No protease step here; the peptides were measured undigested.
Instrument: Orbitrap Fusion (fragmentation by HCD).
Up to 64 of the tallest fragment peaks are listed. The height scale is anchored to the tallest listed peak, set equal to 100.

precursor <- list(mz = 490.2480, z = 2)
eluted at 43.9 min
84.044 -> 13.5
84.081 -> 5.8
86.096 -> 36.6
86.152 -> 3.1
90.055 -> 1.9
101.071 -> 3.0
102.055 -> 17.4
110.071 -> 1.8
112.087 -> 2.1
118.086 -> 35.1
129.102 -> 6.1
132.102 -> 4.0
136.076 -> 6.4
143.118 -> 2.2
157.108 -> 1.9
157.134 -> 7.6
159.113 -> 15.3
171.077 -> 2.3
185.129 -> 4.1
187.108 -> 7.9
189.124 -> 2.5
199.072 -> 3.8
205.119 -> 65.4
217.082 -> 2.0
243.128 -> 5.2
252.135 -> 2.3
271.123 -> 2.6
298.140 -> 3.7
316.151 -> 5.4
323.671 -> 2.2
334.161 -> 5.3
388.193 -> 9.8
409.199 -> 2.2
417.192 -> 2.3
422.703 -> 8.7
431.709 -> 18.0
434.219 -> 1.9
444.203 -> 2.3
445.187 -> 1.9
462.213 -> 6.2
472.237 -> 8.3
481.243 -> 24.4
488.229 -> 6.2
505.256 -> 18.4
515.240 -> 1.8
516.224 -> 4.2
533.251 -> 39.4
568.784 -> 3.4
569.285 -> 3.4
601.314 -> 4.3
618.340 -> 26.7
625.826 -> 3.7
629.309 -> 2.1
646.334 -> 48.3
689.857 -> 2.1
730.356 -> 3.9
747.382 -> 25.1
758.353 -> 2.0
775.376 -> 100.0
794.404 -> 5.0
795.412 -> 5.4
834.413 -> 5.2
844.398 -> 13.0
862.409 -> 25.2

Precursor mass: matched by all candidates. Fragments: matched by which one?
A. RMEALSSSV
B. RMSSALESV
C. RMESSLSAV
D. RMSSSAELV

Option B. How many b and y ions does each candidate match? 9 for A, 11 for B, 5 for C and 4 for D.

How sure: almost certain, 99%
Peak assignments:
* 84.04 = E-H2O immonium
* 86.10 = L/I immonium
* 102.06 = E immonium
* 112.09 = R-NH3 immonium
* 118.09 = y1
* 157.13 = AL-CO internal
* 185.13 = AL internal
* 187.11 = y2-H2O
* 199.07 = ES-H2O internal
* 205.12 = y2
* 217.08 = ES internal
* 271.12 = b2-NH3
* 316.15 = y3-H2O
* 323.67 = b6^2+
* 334.16 = y3
* 388.19 = b7^2+
* 422.70 = b8-H2O^2+
* 431.71 = b8^2+
* 434.22 = a4
* 444.20 = b4-H2O
* 445.19 = b4-NH3
* 462.21 = b4
* 481.24 = prec-H2O^2+
* 505.26 = a5
* 515.24 = b5-H2O
* 516.22 = b5-NH3
* 533.25 = b5
* 618.34 = a6
* 629.31 = b6-NH3
* 646.33 = b6
* 747.38 = a7
* 758.35 = b7-NH3
* 775.38 = b7
* 834.41 = a8
* 844.40 = b8-H2O
* 862.41 = b8